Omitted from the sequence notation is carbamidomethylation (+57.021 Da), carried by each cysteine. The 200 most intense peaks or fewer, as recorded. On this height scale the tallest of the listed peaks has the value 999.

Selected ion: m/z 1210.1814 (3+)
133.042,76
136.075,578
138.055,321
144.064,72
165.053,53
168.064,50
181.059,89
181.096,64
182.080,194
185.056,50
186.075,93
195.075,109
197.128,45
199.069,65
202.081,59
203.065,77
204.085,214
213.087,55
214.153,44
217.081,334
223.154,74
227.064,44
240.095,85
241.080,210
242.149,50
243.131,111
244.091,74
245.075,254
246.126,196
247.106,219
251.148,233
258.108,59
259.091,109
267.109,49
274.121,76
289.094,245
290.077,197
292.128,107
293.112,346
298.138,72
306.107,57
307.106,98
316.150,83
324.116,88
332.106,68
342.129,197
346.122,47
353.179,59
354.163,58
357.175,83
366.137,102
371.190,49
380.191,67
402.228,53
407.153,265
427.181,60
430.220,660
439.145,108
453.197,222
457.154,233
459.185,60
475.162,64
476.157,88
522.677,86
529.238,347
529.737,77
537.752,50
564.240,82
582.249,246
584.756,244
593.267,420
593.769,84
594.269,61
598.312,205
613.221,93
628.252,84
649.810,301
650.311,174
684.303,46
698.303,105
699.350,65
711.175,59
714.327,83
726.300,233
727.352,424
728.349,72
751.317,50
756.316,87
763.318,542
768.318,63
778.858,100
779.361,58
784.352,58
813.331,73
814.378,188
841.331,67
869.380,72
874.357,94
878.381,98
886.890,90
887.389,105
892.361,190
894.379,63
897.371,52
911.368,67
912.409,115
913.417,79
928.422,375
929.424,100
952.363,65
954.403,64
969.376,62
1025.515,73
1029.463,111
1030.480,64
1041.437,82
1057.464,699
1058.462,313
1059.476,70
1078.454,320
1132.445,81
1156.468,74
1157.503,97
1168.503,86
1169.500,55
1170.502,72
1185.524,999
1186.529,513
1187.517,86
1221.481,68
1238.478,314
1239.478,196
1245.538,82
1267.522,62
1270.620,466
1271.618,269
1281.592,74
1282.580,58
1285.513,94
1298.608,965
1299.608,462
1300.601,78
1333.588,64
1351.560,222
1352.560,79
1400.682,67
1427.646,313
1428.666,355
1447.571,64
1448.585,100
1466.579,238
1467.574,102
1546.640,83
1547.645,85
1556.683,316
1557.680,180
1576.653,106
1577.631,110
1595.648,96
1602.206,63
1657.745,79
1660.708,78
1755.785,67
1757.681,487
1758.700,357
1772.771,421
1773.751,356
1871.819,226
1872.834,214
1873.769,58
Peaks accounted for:
182.080	y1
763.318	y6
892.361	y7
1078.454	y8
1238.478	y9
1351.560	y10
1466.579	y11
1757.681	y13
274.121	b2
430.220	b3
598.312	b5
727.352	b6
814.378	b7
928.422	b8
1057.464	b9
529.238	b9^2+
1185.524	b10
593.267	b10^2+
1298.608	b11
649.810	b11^2+
1427.646	b12
714.327	b12^2+
1556.683	b13
778.858	b13^2+
1657.745	b14
1772.771	b15
886.890	b15^2+
1871.819	b16
1602.206	b26^2+
293.112	y2-18
874.357	y7-18
1448.585	y11-18
1576.653	y12-18
1577.631	y12-17
1168.503	b10-17
584.756	b10-17^2+
1281.592	b11-17
878.381	b15-17^2+
1187.517	b20-17^2+
1267.522	b21-17^2+
133.042	a1
246.126	a2
402.228	a3
1270.620	a11
185.056	SD-18 internal
199.069	ES-18 internal
202.081	SN internal
203.065	SD internal
214.153	QI-28 internal
217.081	ES internal
223.154	HL-28 internal
227.064	DE-18 internal
240.095	EQ-18 internal
241.080	EE-18 internal
242.149	QI internal
243.131	IE internal
244.091	NE internal
245.075	DE internal
251.148	HL internal
258.108	EQ internal
259.091	EE internal
267.109	EH internal
292.128	YQ internal
298.138	PAE internal
316.150	TDV internal
332.106	SDE internal
346.122	ETD internal
353.179	EQI-18 internal
357.175	QDL internal
371.190	EQI internal
380.191	EHL internal
407.153	YQD internal
475.162	EETD internal
476.157	CWE internal
628.252	PAESNE internal
136.075	Y immonium
529.737	b9^2+ isotope
593.769	b10^2+ isotope
594.269	b10^2+ 2nd isotope
650.311	b11^2+ isotope
728.349	b6 isotope
779.361	b13^2+ isotope
887.389	b15^2+ isotope
929.424	b8 isotope
1058.462	b9 isotope
1169.500	b10-17 isotope
1170.502	b10-17 2nd isotope
1186.529	b10 isotope
1239.478	y9 isotope
1271.618	a11 isotope
1299.608	b11 isotope
1300.601	b11 2nd isotope
1352.560	y10 isotope
1467.574	y11 isotope
1557.680	b13 isotope
1872.834	b16 isotope
Assignment: CIRPAESNEQIEETDVYQDLCWEHLSDEY (99%)
Modified residues: only the fixed ones
Formula: C154H226N40O58S2
Calculated monoisotopic mass: 3627.5406 Da
Mass error: -5.0 ppm
Bonds covered: 22 of 28
Measured neutral mass: 3627.522 Da
Peptide ends: one end was not made by the enzyme

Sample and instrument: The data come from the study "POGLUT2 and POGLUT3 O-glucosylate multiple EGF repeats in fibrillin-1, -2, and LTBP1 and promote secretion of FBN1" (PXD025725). Species of origin: Homo sapiens. Conditions of this sample: strain: HEK293T; material: recombinant protein purified from conditioned medium; genotype: wild type; protein: LTBP1. Digested with trypsin. Fragmentation was carried out by HCD, with Q Exactive as the instrument.